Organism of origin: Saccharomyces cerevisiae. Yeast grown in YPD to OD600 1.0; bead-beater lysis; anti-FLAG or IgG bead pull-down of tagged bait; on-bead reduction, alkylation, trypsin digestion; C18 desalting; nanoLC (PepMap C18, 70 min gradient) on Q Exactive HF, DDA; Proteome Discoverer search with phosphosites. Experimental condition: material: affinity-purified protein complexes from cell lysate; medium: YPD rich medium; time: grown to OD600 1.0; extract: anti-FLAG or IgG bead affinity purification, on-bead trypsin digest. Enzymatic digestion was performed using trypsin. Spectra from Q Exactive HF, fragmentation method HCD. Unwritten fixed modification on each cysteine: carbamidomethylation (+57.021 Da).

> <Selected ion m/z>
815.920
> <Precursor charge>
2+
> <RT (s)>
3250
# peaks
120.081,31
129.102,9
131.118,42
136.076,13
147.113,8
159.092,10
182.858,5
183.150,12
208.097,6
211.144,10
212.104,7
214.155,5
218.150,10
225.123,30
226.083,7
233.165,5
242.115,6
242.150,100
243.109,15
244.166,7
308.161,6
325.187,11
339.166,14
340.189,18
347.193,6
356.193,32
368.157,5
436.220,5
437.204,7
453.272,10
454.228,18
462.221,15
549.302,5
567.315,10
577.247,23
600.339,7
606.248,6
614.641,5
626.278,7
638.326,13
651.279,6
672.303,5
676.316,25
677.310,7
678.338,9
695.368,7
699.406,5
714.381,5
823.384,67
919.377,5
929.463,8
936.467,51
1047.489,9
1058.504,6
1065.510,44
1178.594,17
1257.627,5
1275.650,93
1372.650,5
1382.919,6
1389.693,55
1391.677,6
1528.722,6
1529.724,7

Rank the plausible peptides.
LQNPLEIFVDDEAK
Reliability: 99%
Runners-up: none close

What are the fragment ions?
F immonium at 120.081, y1-H2O at 129.102, y1 at 147.113, int PL-CO at 183.150, int PL at 211.144, int NP at 212.104, a2 at 214.155, y2 at 218.150, b2-NH3 at 225.123, b2 at 242.150, int QN at 243.109, int NPL at 325.187, b3-NH3 at 339.166, int PLE at 340.189, y3 at 347.193, b3 at 356.193, b4-NH3 at 436.220, int PLEI at 453.272, int NPLE at 454.228, y4 at 462.221, b5-NH3 at 549.302, y5 at 577.247, int PLEIF at 600.339, y11^2 at 638.326, y6 at 676.316, b6 at 695.368, int PLEIFV at 699.406, y7 at 823.384, y8 at 936.467, y9 at 1065.510, y10 at 1178.594, y11-H2O at 1257.627, y11 at 1275.650, y12 at 1389.693

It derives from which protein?
ATP-dependent RNA helicase SUB2 (SUB2, Q07478), residues 262 to 275.